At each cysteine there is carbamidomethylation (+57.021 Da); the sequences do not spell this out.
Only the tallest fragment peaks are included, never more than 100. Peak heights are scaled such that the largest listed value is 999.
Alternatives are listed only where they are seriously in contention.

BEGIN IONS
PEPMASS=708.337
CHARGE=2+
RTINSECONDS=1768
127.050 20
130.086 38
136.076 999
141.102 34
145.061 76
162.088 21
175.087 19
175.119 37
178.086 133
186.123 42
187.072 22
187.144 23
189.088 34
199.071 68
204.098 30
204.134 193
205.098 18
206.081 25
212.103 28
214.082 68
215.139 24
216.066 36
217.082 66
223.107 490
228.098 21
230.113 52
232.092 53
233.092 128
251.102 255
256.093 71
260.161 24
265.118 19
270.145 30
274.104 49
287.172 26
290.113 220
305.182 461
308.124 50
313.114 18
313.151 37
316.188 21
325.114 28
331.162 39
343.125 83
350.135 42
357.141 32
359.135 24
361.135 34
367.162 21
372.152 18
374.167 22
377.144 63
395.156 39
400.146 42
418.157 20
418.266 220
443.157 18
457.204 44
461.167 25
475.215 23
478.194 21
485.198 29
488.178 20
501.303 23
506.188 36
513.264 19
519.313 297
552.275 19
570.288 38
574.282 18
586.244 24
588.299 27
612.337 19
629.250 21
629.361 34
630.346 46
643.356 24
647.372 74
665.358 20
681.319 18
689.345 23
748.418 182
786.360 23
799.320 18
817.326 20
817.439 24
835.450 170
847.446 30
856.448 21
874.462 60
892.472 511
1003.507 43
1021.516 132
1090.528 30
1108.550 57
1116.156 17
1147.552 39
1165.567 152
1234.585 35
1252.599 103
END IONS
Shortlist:
1. YSGSEGSTQTLTKG: 99%
Modifications: none; Calculated monoisotopic mass: 1414.6576 Da; Matched intensity: 82%; From protein: Protein S100-P (S100P, P25815); Organism: Homo sapiens; Order not shown by the fragments: K13-G14
Fragment matches:
y2: 204.134
y3: 305.182
y4: 418.266
y5: 519.313
y6: 647.372
y7: 748.418
y8: 835.450
y9: 892.472
y10: 1021.516
y11: 1108.550
y12: 1165.567
y13: 1252.599
b2: 251.102
b3: 308.124
b4: 395.156
y2-H2O: 186.123
y3-H2O: 287.172
y5-H2O: 501.303
y6-H2O: 629.361
y6-NH3: 630.346
y8-H2O: 817.439
y9-H2O: 874.462
y10-H2O: 1003.507
y11-H2O: 1090.528
y12-H2O: 1147.552
y12-H2O^2: 574.282
y13-H2O: 1234.585
b2-H2O: 233.092
b3-H2O: 290.113
b4-H2O: 377.144
b5-H2O: 506.188
a2: 223.107
a4: 367.162
SG-H2O internal: 127.050
SG internal: 145.061
EG internal: 187.072
TL-CO internal: 187.144
ST internal: 189.088
SE-H2O internal: 199.071
TQ-H2O internal: 212.103
SGS-H2O internal: 214.082
TL internal: 215.139
SE internal: 217.082
TQ internal: 230.113
SGS internal: 232.092
GSE-H2O internal: 256.093
GSE internal: 274.104
TQT-H2O internal: 313.151
TLT internal: 316.188
TQT internal: 331.162
SGSE internal: 361.135
GSTQ internal: 374.167
Imm-Y: 136.076

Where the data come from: The sample derives from Homo sapiens. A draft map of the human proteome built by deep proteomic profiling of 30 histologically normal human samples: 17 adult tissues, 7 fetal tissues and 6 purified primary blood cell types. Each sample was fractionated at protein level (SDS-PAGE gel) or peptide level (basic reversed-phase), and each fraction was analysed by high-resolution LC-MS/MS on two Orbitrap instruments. Sample conditions: clinical group: histologically normal; time: fetal; material: placenta; extract: basic reversed-phase peptide fractionation; method: basic reversed-phase fractionation, LTQ Orbitrap Elite; fraction: 05. Ion dissociation was performed by HCD.